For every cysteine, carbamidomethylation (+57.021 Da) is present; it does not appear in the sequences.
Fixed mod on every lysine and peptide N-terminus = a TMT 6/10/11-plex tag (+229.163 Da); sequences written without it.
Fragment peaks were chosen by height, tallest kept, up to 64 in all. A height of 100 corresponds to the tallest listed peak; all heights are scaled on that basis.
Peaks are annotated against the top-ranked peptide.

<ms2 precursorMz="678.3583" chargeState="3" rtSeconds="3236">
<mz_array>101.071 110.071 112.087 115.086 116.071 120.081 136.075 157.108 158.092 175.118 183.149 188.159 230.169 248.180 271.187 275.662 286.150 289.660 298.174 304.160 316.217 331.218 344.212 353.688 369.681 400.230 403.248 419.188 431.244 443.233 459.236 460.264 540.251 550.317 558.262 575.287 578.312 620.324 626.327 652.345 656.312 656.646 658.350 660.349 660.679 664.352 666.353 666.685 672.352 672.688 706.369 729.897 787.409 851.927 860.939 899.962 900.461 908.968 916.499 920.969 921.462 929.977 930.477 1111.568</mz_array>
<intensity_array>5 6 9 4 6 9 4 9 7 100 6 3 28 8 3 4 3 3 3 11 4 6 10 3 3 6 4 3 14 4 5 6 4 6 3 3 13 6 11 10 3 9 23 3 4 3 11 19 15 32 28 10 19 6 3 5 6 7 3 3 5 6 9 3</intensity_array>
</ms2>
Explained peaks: y1 at 175.118; y2 at 331.218; y3 at 460.264; y4 at 575.287; y11²⁺ at 664.352; b1 at 344.212; b2 at 431.244; b3 at 578.312; b4 at 706.369; b6 at 916.499; b11²⁺ at 729.897; b12²⁺ at 787.409; b13²⁺ at 851.927; b14²⁺ at 929.977; y1-H2O at 157.108; y1-NH3 at 158.092; y3-NH3 at 443.233; y4-NH3 at 558.262; b14-H2O²⁺ at 920.969; b14-NH3²⁺ at 921.462; a1 at 316.217; a2 at 403.248; a3 at 550.317; precursor-H2O³⁺ at 672.352; precursor-NH3³⁺ at 672.688; internal-ER at 286.150; internal-PIS at 298.174; Imm-Q at 101.071; Imm-R-NH3 at 112.087; Imm-F at 120.081; cleaved tag at 230.169; b14²⁺ M+1 at 930.477
Top hit: NSFQPISALRDDERR
Chance of being right: 99%
Monoisotopic mass: 2032.0653 Da
Share of listed intensity explained: 65%
Backbone bonds with an ion: 9 of 14
Protein: RNA-binding protein 10 (Rbm10, Q99KG3)
Position in protein: 671-685
Observed mass: 2032.053 Da
Residues whose order the peaks leave open: P5-I6, S7-D11

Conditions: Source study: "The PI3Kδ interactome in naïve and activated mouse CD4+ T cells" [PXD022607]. The sample was taken from Mus musculus. Sample conditions: material: CD4+ T cell blasts; extract: streptavidin affinity purification; mixed: p110δ-AviTag vs control pull-down, unstimulated vs TCR-stimulated. Proteins were subjected to digestion with trypsin. Instrument = Q Exactive Plus; fragmentation = HCD.